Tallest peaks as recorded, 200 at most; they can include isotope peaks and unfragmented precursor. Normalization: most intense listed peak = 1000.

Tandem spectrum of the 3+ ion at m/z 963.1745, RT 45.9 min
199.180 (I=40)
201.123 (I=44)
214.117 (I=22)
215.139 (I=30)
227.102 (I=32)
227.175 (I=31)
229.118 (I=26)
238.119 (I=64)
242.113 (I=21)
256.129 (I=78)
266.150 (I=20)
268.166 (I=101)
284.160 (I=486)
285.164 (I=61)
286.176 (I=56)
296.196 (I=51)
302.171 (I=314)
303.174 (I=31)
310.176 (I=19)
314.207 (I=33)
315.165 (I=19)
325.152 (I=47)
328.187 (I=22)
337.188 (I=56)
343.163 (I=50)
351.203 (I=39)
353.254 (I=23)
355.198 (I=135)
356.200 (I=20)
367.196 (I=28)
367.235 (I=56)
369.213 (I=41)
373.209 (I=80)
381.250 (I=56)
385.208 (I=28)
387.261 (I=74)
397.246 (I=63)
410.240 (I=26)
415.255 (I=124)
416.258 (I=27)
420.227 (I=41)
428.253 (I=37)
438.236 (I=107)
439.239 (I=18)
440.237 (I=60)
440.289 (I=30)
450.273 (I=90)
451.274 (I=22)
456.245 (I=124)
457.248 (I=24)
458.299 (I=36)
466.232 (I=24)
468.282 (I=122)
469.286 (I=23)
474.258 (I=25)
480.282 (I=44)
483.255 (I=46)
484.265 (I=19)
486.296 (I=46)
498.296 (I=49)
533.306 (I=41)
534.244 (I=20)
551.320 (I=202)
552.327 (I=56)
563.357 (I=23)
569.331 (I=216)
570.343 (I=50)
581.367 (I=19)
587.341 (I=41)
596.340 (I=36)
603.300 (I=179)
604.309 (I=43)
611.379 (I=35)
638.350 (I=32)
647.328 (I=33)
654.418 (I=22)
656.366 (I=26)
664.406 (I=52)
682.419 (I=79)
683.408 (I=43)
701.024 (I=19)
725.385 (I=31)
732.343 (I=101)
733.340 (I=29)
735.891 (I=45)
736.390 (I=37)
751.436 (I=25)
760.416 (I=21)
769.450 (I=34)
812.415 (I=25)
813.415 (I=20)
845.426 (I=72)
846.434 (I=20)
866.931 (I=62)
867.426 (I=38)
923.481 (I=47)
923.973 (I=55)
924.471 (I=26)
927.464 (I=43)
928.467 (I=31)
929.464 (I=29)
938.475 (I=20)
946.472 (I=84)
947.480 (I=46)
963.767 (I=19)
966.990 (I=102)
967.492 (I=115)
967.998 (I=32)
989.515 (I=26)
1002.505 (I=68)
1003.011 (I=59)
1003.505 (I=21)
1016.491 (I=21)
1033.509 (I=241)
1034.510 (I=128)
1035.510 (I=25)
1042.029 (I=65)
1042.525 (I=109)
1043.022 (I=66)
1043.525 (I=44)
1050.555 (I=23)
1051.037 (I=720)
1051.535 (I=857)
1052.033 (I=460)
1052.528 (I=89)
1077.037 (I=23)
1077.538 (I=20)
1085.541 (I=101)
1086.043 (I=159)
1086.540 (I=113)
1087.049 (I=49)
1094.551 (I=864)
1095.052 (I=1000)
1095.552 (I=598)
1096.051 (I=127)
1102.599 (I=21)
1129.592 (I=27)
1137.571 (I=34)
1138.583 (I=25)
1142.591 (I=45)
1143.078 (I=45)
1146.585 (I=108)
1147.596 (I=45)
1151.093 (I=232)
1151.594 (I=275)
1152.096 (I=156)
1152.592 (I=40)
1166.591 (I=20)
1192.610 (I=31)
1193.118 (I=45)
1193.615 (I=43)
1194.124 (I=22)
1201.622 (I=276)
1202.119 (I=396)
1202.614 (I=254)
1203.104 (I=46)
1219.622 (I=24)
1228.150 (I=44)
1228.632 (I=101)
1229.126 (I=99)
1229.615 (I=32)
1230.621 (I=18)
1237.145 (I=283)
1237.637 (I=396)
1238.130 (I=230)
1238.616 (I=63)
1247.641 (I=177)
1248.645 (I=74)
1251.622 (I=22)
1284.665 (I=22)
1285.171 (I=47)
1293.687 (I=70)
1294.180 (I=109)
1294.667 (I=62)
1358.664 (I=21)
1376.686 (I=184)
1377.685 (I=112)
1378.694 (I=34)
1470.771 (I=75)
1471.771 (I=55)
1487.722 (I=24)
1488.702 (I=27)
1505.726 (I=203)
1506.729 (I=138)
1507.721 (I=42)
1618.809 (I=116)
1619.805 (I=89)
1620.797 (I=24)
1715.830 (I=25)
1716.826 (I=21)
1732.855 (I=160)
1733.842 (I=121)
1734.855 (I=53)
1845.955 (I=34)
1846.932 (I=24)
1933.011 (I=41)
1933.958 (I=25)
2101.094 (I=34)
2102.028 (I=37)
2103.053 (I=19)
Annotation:
440.237  y_3+
603.300  y_4+
732.343  y_5+
845.426  y_6+
946.472  y_7+
1033.509  y_8+
1146.585  y_9+
1247.641  y_10+
1376.686  y_11+
1505.726  y_12+
1618.809  y_13+
1732.855  y_14+
866.931  y_14++
1845.955  y_15+
923.481  y_15++
966.990  y_16++
1002.505  y_17++
1051.037  y_18++
1094.551  y_19++
1151.093  y_20++
1201.622  y_21++
1237.145  y_22++
1293.687  y_23++
302.171  b_3+
415.255  b_4+
486.296  b_5+
587.341  b_6+
1016.491  y_8-NH3+
1358.664  y_11-H2O+
1487.722  y_12-H2O+
1488.702  y_12-NH3+
1715.830  y_14-NH3+
1042.029  y_18-H2O++
1042.525  y_18-NH3++
1085.541  y_19-H2O++
1086.043  y_19-NH3++
1142.591  y_20-NH3++
1192.610  y_21-H2O++
1228.632  y_22-NH3++
1284.665  y_23-H2O++
1285.171  y_23-NH3++
284.160  b_3-H2O+
397.246  b_4-H2O+
468.282  b_5-H2O+
569.331  b_6-H2O+
682.419  b_7-H2O+
769.450  b_8-H2O+
387.261  a_4+
458.299  a_5+
199.180  int II-CO
201.123  int SI
215.139  int TI
227.175  int II
238.119  int SPA-H2O
256.129  int SPA
268.166  int IAT-H2O
286.176  int IAT
296.196  int SII-H2O
314.207  int SII
315.165  int SLN
343.163  int SPAS
369.213  int ISPA
373.209  int ATIS
428.253  int SLNL
483.255  int PASLN
596.340  int PASLNL
285.164  b_3-H2O+ 13C
303.174  b_3+ 13C
416.258  b_4+ 13C
469.286  b_5-H2O+ 13C
604.309  y_4+ 13C
733.340  y_5+ 13C
846.434  y_6+ 13C
867.426  y_14++ 13C
947.480  y_7+ 13C
967.492  y_16++ 13C
967.998  y_16++ 13C2
1003.011  y_17++ 13C
1003.505  y_17++ 13C2
1034.510  y_8+ 13C
1035.510  y_8+ 13C2
1043.022  y_18-NH3++ 13C
1043.525  y_18-NH3++ 13C2
1051.535  y_18++ 13C
1052.033  y_18++ 13C2
1052.528  y_18++ 13C3
1086.540  y_19-NH3++ 13C
1087.049  y_19-NH3++ 13C2
1095.052  y_19++ 13C
1095.552  y_19++ 13C2
1096.051  y_19++ 13C3
1147.596  y_9+ 13C
1151.594  y_20++ 13C
1152.096  y_20++ 13C2
1152.592  y_20++ 13C3
1193.118  y_21-H2O++ 13C
1193.615  y_21-H2O++ 13C2
1194.124  y_21-H2O++ 13C3
1202.119  y_21++ 13C
1202.614  y_21++ 13C2
1229.126  y_22-NH3++ 13C
1237.637  y_22++ 13C
1238.130  y_22++ 13C2
1248.645  y_10+ 13C
1294.180  y_23++ 13C
1377.685  y_11+ 13C
1378.694  y_11+ 13C2
1506.729  y_12+ 13C
1507.721  y_12+ 13C2
1619.805  y_13+ 13C
1620.797  y_13+ 13C2
1716.826  y_14-NH3+ 13C
Best hit: TSIIATISPASLNLEETLSTLEYAH[+57.0215]R
Conf.: fair
Alternatives: none close
Neutral mass: 2886.502 Da

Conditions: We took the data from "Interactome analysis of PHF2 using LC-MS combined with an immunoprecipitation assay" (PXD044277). Sample from Homo sapiens. The sample: strain: HepG2; material: cells; genotype: overexpression of Flag/SBP-tagged PHF2; extract: anti-Flag affinity pull-down; treatment: bait: Flag/SBP-PHF2. Proteolysis was carried out with trypsin. The fragmentation method was HCD, and the measurements were made on Q Exactive.